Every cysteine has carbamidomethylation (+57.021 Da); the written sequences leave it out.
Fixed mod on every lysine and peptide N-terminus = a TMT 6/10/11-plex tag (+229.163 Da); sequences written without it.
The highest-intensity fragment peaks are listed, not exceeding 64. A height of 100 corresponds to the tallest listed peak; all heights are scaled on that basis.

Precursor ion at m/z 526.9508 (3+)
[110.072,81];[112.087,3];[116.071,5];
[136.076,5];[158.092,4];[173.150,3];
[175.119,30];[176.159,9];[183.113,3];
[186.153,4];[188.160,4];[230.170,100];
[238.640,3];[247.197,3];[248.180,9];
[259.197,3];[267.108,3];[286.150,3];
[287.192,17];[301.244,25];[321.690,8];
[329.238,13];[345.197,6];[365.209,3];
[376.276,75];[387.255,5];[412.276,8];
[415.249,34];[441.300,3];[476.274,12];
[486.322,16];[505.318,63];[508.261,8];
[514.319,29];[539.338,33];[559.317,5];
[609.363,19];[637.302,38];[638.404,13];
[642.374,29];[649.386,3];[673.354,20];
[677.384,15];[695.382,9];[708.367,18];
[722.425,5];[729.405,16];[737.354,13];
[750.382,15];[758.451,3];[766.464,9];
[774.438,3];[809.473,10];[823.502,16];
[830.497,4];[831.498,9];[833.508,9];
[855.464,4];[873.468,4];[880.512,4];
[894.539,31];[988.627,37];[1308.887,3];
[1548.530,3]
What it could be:
  VM[+15.9949]M[+15.9949]NLSHEK | 99%
Chemical formula: C61[13C]8H117N15[15N]2O20S2
Theoretical neutral mass: 1577.8311 Da
Backbone bonds with an ion: 7 of 8
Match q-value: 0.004
Taxon: Homo sapiens
Order taken from the database: M3-N4
Fragment ions:
imm(H): 110.07
whole tag: 230.17
a1: 301.24
y3++: 321.69
b1: 329.24
y4++: 365.21
y1: 376.28
b2-CH4SO: 412.28
b2: 476.27
y2: 505.32
y3: 642.37
b4-CH4SO: 673.35
y4: 729.41
b4: 737.35
b6-CH4SO: 873.47

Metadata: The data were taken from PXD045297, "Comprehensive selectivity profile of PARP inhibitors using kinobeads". The sample was prepared from Homo sapiens. Recorded for this sample: material: lysate mix of HEK293, K-562, HepG2 cells and placenta; method: kinobeads pull-down, TMT labelled. Proteolytic enzyme: trypsin.